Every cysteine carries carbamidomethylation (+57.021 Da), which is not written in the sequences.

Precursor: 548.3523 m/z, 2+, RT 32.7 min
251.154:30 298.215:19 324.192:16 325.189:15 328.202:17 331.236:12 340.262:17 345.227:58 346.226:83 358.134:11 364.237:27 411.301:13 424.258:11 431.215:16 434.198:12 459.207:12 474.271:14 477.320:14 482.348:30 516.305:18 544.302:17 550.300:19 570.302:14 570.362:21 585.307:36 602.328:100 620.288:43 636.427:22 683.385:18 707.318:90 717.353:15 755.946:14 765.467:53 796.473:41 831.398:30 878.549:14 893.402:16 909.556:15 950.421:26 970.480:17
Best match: RLVLPGELAK (confidence 60%)
Identified fragments: 331.236 is y3, 482.348 is b4, 636.427 is b6, 765.467 is b7, 878.549 is b8

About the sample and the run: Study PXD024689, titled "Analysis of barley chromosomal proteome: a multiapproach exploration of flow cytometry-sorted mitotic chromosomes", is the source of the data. The sample is from Hordeum vulgare. Sample conditions: strain: Morex. The proteins underwent trypsin digestion. The mass spectrometer used for acquisition was maXis.